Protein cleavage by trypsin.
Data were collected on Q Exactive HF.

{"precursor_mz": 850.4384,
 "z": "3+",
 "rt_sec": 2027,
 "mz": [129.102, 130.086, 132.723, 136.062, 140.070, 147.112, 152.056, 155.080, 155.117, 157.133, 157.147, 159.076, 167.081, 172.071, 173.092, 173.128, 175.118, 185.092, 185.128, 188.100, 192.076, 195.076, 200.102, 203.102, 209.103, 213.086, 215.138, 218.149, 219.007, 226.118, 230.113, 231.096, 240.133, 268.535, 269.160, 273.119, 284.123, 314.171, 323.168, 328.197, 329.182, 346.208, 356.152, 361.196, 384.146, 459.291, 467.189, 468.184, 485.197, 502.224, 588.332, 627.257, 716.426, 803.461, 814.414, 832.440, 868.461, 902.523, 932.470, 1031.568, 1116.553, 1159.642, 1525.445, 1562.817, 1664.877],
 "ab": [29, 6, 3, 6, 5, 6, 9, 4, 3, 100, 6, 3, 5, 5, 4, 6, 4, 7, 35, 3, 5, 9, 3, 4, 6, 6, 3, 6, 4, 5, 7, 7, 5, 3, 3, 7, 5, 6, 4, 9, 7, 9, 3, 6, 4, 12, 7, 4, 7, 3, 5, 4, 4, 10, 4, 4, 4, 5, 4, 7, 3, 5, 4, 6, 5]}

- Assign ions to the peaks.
  147.112	y1
218.149	y2
346.208	y3
459.291	y4
588.332	y5
716.426	y6
803.461	y7
902.523	y8
1031.568	y9
1562.817	y14
832.440	y15²⁺
185.128	b2
314.171	b3
129.102	y1-H2O
130.086	y1-NH3
328.197	y3-H2O
329.182	y3-NH3
157.133	a2
155.080	int(AT-H2O)
159.076	int(TG)
172.071	int(GN)
173.092	int(AT)
185.092	int(TT-H2O)
200.102	int(QA)
203.102	int(TT)
213.086	int(ET-H2O)
230.113	int(TQ)
231.096	int(ET)
273.119	int(TGN)

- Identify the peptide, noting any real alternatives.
  #1 AIETGNTQATTSTNKEVSKEIQAK, high

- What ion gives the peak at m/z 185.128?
  m/z 185.128 is b2: the first 2 residues (AI), charge 1+.

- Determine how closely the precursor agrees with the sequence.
  The error is -1.8 ppm, given a calculated m/z of 850.4400.

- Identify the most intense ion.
  Peak m/z 157.133 -> a2: the first 2 residues (AI), charge 1+, minus CO.